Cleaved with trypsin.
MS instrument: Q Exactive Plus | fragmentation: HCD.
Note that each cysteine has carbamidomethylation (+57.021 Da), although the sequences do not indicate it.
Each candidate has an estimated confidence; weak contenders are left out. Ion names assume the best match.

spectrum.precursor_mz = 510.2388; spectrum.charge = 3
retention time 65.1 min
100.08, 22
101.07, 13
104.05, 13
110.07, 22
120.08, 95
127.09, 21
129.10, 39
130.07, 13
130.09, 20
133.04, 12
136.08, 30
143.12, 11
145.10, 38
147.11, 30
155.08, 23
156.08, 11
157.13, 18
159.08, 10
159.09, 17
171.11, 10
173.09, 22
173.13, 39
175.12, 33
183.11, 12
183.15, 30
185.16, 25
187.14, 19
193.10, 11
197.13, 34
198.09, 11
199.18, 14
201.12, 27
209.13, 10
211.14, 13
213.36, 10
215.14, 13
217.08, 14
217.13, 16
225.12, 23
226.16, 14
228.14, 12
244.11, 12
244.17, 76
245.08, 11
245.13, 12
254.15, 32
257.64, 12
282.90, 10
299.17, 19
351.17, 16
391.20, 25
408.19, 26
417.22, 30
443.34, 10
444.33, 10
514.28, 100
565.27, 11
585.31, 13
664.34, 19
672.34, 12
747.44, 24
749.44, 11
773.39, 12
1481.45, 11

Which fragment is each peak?
y1 = 175.12 | y4 = 417.22 | y5 = 514.28 | y5²⁺ = 257.64 | y6 = 585.31 | y7 = 672.34 | y8 = 773.39 | b2 = 225.12 | a2 = 197.13 | a3 = 254.15 | Imm-Q = 101.07 | Imm-C(cam) = 133.04 | Imm-W = 159.09

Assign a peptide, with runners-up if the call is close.
[-17.0265]-QLGCGWATSAPGNAR
How sure: 99%

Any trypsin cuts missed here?
Zero.

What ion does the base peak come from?
The annotation at m/z 514.28 is y5, which stands for the last 5 residues (PGNAR), charge 1+.

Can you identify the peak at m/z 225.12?
The ion b2 gives the peak at m/z 225.12; it corresponds to the first 2 residues (QL), charge 1+.

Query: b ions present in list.
b2.